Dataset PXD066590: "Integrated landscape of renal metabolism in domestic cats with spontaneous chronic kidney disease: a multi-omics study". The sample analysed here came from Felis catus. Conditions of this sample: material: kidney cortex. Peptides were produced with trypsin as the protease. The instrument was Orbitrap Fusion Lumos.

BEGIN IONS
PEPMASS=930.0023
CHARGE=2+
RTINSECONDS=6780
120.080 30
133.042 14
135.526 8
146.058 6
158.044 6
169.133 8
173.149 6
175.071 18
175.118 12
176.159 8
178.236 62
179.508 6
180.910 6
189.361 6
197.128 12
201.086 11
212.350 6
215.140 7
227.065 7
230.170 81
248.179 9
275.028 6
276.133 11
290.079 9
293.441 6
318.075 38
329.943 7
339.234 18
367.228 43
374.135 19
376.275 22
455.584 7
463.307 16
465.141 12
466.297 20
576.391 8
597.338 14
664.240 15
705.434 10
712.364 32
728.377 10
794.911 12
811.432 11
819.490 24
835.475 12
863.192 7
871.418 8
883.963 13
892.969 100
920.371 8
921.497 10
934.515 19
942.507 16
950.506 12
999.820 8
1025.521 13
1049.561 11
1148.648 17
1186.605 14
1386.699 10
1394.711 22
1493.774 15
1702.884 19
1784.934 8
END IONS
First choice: (tmt)-HVMDVVDEELSK(tmt) [high, 99%]
PTMs: a TMT 6/10/11-plex tag on the N-terminus and a TMT 6/10/11-plex tag on K12; Explained intensity: 29%; Cleavages seen: 10 of 11; Source protein: Lon protease homolog, mitochondrial (LONP1, A0ABI7ZML1); Protein positions: 434-445
Assignments: 230.170 is whole tag | 339.234 is a1 | 367.228 is b1 | 376.275 is y1 | 463.307 is y2 | 466.297 is b2 | 576.391 is y3 | 597.338 is b3 | 705.434 is y4 | 712.364 is b4 | 811.432 is b5 | 921.497 is p-NH3(2+) | 1025.521 is b7